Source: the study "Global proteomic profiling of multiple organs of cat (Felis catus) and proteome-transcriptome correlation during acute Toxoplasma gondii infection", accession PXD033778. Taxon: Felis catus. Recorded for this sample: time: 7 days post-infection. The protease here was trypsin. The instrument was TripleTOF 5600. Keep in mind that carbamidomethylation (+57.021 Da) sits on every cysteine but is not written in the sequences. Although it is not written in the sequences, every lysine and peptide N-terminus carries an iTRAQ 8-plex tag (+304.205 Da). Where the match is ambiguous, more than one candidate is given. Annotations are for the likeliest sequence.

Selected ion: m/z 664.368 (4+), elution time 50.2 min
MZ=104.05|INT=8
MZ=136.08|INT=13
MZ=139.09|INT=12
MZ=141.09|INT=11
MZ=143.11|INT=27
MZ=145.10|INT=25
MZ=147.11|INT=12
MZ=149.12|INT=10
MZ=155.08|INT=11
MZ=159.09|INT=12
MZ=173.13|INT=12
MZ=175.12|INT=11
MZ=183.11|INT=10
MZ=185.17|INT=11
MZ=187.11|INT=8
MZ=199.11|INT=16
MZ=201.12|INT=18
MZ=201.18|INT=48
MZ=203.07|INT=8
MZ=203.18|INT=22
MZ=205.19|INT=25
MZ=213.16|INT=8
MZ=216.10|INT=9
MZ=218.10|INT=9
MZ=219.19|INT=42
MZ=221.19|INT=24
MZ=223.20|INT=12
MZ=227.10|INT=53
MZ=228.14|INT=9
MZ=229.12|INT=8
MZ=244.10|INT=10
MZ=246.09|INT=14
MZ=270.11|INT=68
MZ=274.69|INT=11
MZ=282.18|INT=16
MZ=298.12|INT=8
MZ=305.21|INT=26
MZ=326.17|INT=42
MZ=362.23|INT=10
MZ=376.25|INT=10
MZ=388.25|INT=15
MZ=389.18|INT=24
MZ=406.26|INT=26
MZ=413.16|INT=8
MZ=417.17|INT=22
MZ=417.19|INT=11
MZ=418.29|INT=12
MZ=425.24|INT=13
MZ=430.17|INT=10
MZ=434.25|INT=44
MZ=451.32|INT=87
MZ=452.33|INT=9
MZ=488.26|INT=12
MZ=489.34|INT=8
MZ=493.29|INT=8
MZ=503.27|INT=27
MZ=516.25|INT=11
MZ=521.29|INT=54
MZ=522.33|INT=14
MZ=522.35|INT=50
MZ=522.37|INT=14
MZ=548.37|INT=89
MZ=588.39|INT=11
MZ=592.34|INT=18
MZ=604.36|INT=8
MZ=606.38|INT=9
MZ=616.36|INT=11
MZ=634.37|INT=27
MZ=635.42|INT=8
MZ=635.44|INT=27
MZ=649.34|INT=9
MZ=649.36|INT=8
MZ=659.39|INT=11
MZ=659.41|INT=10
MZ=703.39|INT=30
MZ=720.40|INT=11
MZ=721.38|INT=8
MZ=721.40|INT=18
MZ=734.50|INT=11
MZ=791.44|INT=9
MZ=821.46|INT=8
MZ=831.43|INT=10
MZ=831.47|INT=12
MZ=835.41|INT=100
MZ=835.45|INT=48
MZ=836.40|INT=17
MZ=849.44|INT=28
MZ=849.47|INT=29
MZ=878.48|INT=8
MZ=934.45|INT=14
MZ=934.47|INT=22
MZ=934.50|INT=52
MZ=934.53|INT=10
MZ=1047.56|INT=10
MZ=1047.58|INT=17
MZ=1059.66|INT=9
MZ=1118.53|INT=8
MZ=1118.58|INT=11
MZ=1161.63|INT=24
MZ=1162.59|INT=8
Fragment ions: 548.37 y2, 451.32 y1, 270.11 int PGD, 521.29 b2, 434.25 b1, 703.39 b4-H2O, 849.47 b5, 503.27 b2-H2O, 634.37 b3, 406.26 a1, 305.21 cleaved tag, 417.17 int PGDF, 721.40 b4, 516.25 int PGDFV, 616.36 b3-H2O, 1118.58 b8, 274.69 y2²⁺, 659.41 y3-NH3, 606.38 a3, 791.44 y4, 878.48 y5, 493.29 a2
Putative peptide: ESLSQPGDFVLSVLSDQPK
Est. probability: 99%
Intensity explained: 32%; Backbone bonds with an ion: 10 of 18; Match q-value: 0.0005; Protein match: Tyrosine-protein phosphatase non-receptor type (PTPN6, A0ABI7YN24); Organism: Felis catus; Residues whose order the peaks leave open: P6-D8, F9-L14, D16-Q17